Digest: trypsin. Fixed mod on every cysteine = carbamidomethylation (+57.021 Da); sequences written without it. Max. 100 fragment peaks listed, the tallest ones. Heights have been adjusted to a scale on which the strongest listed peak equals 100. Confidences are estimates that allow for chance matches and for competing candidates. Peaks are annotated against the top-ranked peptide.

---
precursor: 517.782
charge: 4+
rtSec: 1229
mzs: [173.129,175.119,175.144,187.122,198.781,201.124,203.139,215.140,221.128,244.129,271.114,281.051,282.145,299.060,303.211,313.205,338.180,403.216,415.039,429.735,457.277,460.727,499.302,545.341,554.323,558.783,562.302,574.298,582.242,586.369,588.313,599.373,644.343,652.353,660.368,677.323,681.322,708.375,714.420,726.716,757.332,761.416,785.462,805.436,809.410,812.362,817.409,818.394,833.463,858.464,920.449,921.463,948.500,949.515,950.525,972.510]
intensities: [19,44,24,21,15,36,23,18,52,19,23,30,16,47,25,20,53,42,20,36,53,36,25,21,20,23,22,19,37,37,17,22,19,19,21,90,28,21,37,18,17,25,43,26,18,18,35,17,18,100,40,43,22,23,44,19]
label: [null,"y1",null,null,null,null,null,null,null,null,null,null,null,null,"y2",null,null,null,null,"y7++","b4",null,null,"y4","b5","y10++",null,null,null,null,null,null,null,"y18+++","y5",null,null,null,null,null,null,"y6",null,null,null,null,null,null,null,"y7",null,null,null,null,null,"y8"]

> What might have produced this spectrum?
LKTNPVEGLSGNPTDLEKR (0.99)

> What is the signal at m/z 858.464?
The identity of the m/z 858.464 peak is y7: the last 7 residues (PTDLEKR), charge 1+.

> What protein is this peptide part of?
Calcium-transporting ATPase (ATP2B4, A0A8U0NVF0, Mustela putorius), residues 58 to 76 (not unique: other genes encoding it, 1).

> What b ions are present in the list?
b4 and b5.